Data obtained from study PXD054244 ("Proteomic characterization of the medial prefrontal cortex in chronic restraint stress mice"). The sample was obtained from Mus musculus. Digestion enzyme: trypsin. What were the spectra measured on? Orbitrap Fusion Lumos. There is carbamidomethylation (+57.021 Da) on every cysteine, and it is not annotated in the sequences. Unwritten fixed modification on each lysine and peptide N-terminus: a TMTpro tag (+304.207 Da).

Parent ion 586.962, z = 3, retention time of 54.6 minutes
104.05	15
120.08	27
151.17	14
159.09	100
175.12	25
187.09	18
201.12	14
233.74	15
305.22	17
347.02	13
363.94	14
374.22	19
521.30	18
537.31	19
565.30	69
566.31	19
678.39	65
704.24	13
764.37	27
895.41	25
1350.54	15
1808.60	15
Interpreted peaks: 175.12 -> y1 | 374.22 -> y3 | 764.37 -> y6 | 895.41 -> y7 | 565.30 -> b2 | 678.39 -> b3 | 537.31 -> a2 | 104.05 -> imm(M) | 120.08 -> imm(F) | 159.09 -> imm(W) | 305.22 -> whole tag
Putative IDs:
  MEIWMENFAQR | very high
Mods: only the fixed ones; Calculated monoisotopic mass: 1757.8554 Da; Share of listed intensity explained: 71%; Bond coverage: 6 of 10; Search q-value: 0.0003; Measured neutral mass: 1757.864 Da; Residues whose order the peaks leave open: M1-E2, E6-F8, A9-Q10